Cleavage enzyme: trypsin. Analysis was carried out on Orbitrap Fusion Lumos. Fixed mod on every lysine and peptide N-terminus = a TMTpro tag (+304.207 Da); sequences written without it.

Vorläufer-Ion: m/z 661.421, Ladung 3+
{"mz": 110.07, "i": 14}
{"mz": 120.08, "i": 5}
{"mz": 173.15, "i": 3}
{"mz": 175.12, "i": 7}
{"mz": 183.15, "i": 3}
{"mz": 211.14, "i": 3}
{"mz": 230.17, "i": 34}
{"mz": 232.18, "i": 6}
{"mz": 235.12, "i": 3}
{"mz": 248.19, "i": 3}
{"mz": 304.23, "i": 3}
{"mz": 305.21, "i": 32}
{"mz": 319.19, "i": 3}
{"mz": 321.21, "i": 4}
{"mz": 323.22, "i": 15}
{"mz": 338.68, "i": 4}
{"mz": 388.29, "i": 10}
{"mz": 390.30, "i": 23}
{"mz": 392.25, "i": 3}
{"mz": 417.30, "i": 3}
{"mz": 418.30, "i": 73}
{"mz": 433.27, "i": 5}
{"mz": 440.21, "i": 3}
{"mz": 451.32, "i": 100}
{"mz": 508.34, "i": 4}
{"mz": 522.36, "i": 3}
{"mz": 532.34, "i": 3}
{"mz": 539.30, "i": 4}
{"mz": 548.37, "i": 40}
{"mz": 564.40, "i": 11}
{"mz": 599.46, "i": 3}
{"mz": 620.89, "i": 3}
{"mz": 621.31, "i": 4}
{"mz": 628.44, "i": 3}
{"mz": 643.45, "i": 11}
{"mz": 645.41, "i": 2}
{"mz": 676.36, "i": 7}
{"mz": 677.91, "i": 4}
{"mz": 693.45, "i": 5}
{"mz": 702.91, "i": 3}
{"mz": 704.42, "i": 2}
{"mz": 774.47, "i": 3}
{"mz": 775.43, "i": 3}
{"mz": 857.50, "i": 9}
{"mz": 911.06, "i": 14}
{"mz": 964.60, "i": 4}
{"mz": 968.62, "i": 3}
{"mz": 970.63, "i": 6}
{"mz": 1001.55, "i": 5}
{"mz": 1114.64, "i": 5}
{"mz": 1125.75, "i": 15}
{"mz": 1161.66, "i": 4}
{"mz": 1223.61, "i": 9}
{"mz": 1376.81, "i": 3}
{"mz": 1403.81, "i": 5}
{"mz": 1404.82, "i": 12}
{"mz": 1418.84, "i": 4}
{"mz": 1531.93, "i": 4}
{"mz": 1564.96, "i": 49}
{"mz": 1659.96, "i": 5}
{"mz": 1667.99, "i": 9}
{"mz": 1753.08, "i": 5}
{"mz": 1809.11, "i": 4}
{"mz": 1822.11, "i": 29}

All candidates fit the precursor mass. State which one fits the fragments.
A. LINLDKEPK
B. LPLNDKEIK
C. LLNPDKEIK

B, LPLNDKEIK.

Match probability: 0.99
Peak labels:
| m/z | ion |
|---|---|
| 451.32 | y1+ |
| 418.30 | b1+ |
| 1564.96 | y8+ |
| 305.21 | cleaved tag |
| 390.30 | a1+ |
| 1125.75 | y4+ |
| 564.40 | y2+ |
| 857.50 | b5+ |
| 1001.55 | internal PLNDKE |
| 693.45 | y3+ |
| 677.91 | y6++ |
| 1531.93 | b8+ |
| 1418.84 | b7+ |
| 628.44 | b3+ |
| 183.15 | internal PL-CO |
| 211.14 | internal PL |
| 620.89 | y5++ |
| 440.21 | internal PLND |
| 774.47 | y8-NH3++ |
| 645.41 | b6++ |